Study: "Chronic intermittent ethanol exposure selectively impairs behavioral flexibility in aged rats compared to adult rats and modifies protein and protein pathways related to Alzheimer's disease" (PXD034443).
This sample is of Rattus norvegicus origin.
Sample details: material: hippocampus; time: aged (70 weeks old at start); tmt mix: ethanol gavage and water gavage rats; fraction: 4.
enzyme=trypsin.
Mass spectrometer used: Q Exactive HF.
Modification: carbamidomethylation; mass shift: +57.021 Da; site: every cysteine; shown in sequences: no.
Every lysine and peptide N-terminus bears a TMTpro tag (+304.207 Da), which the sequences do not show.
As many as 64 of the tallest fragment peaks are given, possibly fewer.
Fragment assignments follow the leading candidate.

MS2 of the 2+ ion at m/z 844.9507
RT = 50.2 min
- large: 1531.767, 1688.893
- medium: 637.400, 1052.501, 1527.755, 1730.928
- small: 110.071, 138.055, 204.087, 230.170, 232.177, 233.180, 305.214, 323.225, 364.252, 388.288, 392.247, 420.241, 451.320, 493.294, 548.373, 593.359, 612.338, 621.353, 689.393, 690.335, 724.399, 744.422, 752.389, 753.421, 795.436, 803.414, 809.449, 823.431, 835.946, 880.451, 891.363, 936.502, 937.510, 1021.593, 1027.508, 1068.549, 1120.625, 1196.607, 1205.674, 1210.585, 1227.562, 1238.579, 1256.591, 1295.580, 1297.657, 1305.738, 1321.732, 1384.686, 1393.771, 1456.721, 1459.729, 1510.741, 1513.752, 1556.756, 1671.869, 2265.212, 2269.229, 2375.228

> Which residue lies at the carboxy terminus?
Lysine, i.e. K.

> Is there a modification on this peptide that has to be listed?
Nope.

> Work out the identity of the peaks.
y1 +K at 451.32, y2 +W at 637.40, y4 +GD at 809.45, y6 +AG at 937.51, y7 +M at 1068.55, y8 +Q at 1196.61, y9 +T at 1297.66, b1 +S at 392.25, b2 +T at 493.29, b3 +Q at 621.35, b4 +M at 752.39, b5 +A at 823.43, b6 +G at 880.45, b8 +GD at 1052.50, b9 +W at 1238.58, a1 at 364.25, a3 at 593.36, a4 at 724.40, a5 at 795.44, a9 at 1210.59, precursor-H2O++ at 835.95, precursor at 1688.89, cleaved tag at 305.21

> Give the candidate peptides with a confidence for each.
1. STQMAGGDWK 0.99

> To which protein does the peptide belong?
Protein phosphatase 1, regulatory subunit 13B (Ppp1r13b, A0ABK0LM46), residues 498 to 507.

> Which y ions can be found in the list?
y1, y2, y4, y6, y7, y8 and y9.

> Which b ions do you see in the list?
b1, b2, b3, b4, b5, b6, b8 and b9.

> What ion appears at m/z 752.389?
m/z 752.389 corresponds to b4, i.e. the first 4 residues (STQM), charge 1+.